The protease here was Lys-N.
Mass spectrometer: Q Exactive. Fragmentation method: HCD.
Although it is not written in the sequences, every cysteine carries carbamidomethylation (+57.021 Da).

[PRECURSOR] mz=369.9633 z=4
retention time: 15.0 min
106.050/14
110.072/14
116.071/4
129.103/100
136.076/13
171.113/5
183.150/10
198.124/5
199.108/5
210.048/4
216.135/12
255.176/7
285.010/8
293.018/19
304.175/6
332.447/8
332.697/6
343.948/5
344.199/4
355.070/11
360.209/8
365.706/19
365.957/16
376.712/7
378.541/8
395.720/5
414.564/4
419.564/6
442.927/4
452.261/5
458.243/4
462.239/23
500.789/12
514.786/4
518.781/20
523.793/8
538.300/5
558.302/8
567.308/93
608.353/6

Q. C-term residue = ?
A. S = serine.

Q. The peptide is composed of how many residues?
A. It has 12 residues.

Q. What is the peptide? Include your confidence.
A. KSKPINRDRYIS
Match confidence: 99%

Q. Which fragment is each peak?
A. y1 106.050; imm Y 136.076; b2-H2O 198.124; b2-NH3 199.108; b2 216.135; p-NH3++++ 365.706; p-NH3++++ 13C 365.957; y9+++ 378.541; y7++ 462.239; y8++ 518.781; y4 538.300; y9-H2O++ 558.302; y9++ 567.308

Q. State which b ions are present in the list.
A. b2.

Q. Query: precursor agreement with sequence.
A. The mass error is +2.2 ppm, as the calculated m/z is 369.9625.

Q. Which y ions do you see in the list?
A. y1, y4, y7, y8 and y9.

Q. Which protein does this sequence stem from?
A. Small nuclear ribonucleoprotein Sm D2 (BOX15_Mlig003102g1, A0A267G5Q1), residues 82 to 93.